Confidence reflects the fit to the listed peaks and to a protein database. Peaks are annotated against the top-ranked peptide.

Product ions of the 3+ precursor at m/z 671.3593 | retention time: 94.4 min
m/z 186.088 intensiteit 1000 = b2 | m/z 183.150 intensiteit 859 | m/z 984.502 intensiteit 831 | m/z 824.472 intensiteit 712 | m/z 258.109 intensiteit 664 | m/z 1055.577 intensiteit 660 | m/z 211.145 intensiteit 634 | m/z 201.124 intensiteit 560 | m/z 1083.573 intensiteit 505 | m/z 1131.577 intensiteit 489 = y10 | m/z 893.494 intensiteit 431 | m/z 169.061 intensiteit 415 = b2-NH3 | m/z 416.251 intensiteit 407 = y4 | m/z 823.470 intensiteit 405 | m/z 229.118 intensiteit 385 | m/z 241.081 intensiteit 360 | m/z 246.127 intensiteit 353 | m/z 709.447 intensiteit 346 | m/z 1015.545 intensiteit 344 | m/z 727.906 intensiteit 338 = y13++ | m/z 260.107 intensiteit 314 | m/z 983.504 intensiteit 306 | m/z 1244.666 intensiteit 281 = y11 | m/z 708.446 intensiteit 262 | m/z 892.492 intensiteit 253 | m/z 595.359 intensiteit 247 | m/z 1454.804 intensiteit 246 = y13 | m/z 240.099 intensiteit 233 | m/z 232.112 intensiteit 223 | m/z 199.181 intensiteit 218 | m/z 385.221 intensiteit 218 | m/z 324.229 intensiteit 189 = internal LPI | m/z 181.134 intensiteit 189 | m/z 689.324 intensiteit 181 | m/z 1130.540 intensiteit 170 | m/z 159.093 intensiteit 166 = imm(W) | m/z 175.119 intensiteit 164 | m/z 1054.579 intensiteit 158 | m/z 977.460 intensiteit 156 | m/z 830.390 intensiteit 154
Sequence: GQVC(cam)LPIISAENWKPATK (0.90)
Molecular formula: C90H146N24O26S; Share of listed intensity explained: 23%; Cleavages seen: 5 of 17; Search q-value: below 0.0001; Taxon: Bombyx mori

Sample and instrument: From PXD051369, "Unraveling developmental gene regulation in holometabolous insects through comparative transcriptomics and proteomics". Source species: Bombyx mori. Experimental condition: material: whole animal; time: pupa, day 3 post-pupation; stage: pupa. The digesting enzyme was trypsin. Fragmentation was carried out by HCD, with Orbitrap Exploris 480 as the instrument.